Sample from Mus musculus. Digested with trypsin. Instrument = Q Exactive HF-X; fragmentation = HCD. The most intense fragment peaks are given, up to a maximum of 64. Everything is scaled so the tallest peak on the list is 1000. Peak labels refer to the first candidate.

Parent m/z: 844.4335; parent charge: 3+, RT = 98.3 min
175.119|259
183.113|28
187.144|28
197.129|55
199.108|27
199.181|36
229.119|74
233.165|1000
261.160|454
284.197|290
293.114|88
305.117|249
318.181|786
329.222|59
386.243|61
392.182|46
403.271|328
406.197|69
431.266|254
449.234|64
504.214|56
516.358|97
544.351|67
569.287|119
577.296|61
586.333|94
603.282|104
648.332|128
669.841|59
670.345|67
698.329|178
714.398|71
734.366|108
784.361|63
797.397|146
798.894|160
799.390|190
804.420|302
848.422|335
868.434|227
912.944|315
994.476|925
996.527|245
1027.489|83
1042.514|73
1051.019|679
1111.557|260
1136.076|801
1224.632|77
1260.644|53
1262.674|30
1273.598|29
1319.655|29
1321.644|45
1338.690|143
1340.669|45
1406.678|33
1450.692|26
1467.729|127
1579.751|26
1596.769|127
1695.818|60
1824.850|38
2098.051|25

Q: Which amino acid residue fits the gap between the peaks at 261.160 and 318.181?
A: The distance between the peaks is 57.021, which fits the residue mass of glycine (G), 57.021.

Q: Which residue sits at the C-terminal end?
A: Arginine [R].

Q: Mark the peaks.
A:
y1 +R: 175.119
y4 +CYK: 569.287
y5 +E: 698.329
y6 +V: 797.397
y7 +A: 868.434
y8 +K: 996.527
y9 +D: 1111.557
y10 +I: 1224.632
y11 +N: 1338.690
y11 2+: 669.841
y12 +E: 1467.729
y12 2+: 734.366
y13 +E: 1596.769
y13 2+: 798.894
y14 2+ +V: 848.422
y15 2+ +E: 912.944
y16 2+ +Y: 994.476
y17 2+ +L: 1051.019
y19 2+ +GL: 1136.076
b2 +FL: 261.160
b3 +G: 318.181
b4 +L: 431.266
b5 +L: 544.351
y12-NH3: 1450.692
y13-NH3: 1579.751
y17-NH3 2+: 1042.514
a2: 233.165
a4: 403.271
a5: 516.358
int(EV): 229.119
int(LGL): 284.197
int(YE): 293.114
int(YEV): 392.182
int(LYE): 406.197
y11 2+ 13C: 670.345
y13 2+ 13C: 799.390

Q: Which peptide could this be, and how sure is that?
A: FLGLLYEVEENIDKAVECYKR [99%]